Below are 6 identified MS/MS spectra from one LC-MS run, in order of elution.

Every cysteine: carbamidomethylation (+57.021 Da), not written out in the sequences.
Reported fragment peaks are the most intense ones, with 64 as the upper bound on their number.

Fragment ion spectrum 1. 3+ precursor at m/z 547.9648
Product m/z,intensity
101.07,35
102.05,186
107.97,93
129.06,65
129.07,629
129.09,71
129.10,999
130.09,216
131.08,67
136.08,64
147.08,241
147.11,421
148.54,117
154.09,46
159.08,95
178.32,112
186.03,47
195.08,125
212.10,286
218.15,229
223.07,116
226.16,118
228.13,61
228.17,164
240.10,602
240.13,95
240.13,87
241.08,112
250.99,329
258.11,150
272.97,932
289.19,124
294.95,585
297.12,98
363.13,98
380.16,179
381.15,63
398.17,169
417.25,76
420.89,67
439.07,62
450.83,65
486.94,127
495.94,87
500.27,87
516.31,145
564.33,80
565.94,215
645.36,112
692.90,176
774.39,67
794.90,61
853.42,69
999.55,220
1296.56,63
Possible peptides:
* EQGTVKPKEEVQAAK	0.99
Elemental formula: C70H120N20O25
Share of listed intensity explained: 43%
Cleavages seen: 10 of 14
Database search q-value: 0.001
Order not fixed by the main ion series: E1-Q2, G3-V5, P7-K8
Peaks accounted for: 147.11 y1, 218.15 y2, 289.19 y3, 417.25 y4, 516.31 y5, 645.36 y6, 774.39 y7, 999.55 y9, 500.27 y9++, 564.33 y10++, 692.90 y13++, 258.11 b2, 129.10 y1-H2O, 130.09 y1-NH3, 240.10 b2-H2O, 241.08 b2-NH3, 297.12 b3-H2O, 398.17 b4-H2O, 102.05 a1, 101.07 imm. Q

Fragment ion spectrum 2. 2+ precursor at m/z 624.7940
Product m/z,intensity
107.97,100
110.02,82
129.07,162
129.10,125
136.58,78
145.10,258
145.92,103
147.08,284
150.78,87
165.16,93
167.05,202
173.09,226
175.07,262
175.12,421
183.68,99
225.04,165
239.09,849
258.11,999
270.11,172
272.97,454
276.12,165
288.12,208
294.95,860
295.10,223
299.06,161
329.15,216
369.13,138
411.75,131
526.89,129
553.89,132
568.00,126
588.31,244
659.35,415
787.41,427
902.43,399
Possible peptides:
* SSTADGAAGNLER	0.99
Elemental formula: C48H81N17O22
Share of listed intensity explained: 53%
Cleavages seen: 7 of 12
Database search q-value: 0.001
Order not fixed by the main ion series: G6-A7, G9-E12
Peaks accounted for: 175.12 y1, 588.31 y5, 659.35 y6, 787.41 y8, 902.43 y9, 175.07 b2, 276.12 b3, 258.11 b3-H2O, 329.15 b4-H2O, 147.08 a2, 129.07 int. GA, 145.10 int. TA-CO, 173.09 int. TA, 270.11 int. TAD-H2O, 288.12 int. TAD

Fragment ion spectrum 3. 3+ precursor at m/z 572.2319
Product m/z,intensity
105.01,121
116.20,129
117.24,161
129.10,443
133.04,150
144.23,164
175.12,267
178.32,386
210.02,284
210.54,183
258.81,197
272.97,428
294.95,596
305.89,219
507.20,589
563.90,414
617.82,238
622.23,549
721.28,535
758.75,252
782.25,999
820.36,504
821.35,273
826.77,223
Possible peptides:
* KGDGESM[+15.9949]VLCDGCDR	0.90
Elemental formula: C64H107N21O28S3
Share of listed intensity explained: 43%
Cleavages seen: 6 of 14
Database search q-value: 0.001
Order not fixed by the main ion series: K1-M7, G12-D14
Peaks accounted for: 175.12 y1, 507.20 y4, 622.23 y5, 782.25 y6, 721.28 b7, 820.36 b8, 133.04 imm. C(cam)

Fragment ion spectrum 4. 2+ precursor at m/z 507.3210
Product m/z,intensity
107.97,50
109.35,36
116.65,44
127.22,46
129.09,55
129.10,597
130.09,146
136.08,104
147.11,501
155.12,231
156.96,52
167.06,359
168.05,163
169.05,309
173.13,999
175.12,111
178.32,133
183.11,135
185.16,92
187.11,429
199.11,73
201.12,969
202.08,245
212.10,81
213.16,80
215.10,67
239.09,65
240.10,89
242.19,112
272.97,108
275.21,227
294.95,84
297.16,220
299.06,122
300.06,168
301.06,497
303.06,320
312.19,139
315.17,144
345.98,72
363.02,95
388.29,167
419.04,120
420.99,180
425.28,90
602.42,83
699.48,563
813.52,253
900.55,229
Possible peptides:
* LSNPTILKK	0.99
Elemental formula: C46H84N12O13
Share of listed intensity explained: 57%
Cleavages seen: 7 of 8
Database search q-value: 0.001
Protein's organism: Xenopus laevis
Order not fixed by the main ion series: T5-I6
Peaks accounted for: 147.11 y1, 275.21 y2, 388.29 y3, 602.42 y5, 699.48 y6, 813.52 y7, 900.55 y8, 201.12 b2, 315.17 b3, 129.10 y1-H2O, 130.09 y1-NH3, 183.11 b2-H2O, 297.16 b3-H2O, 173.13 a2, 199.11 int. PT, 202.08 int. SN, 212.10 int. NP, 242.19 int. LK, 312.19 int. PTI

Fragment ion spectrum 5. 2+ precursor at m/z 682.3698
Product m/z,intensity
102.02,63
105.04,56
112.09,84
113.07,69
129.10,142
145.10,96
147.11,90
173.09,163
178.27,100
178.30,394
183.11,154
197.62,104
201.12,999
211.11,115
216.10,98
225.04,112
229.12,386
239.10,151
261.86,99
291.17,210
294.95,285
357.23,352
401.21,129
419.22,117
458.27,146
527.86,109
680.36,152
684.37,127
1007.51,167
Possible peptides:
* LSRPPEPEVSPR	0.90
Elemental formula: C59H98N18O19
Share of listed intensity explained: 41%
Cleavages seen: 4 of 11
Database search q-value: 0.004
Order not fixed by the main ion series: L1-S2, P4-E6, P7-E8, V9-R12
Peaks accounted for: 458.27 y4, 684.37 y6, 1007.51 y9, 201.12 b2, 357.23 b3, 680.36 b6, 183.11 b2-H2O, 112.09 imm. R-NH3

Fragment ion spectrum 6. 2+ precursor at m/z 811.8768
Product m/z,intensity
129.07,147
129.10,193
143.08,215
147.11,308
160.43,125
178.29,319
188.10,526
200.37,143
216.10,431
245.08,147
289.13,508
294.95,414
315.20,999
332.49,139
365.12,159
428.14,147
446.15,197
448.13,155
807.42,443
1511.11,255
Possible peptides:
* NTDDEQLGFCKPAK	0.90
Elemental formula: C68H107N19O25S
Share of listed intensity explained: 65%
Cleavages seen: 5 of 13
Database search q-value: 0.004
Order not fixed by the main ion series: N1-T2, E5-L7, G8-K11, P12-A13
Peaks accounted for: 147.11 y1, 315.20 y3, 807.42 y7, 216.10 b2, 446.15 b4, 129.10 y1-H2O, 428.14 b4-H2O, 188.10 a2, 245.08 int. DE, 289.13 int. CK

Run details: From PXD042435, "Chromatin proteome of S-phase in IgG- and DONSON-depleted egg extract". This one is from Xenopus laevis. Chromatin isolated, run 1 cm on 5-20% gradient gel, cut into 10 bands, in-gel trypsin digestion, nano LC-MS/MS 30 min gradient on Orbitrap Fusion Lumos, data-dependent acquisition. Sample details: material: egg extract replicating chromatin; fraction: band 04. The proteins underwent trypsin digestion. The mass spectrometer was Orbitrap Fusion Lumos.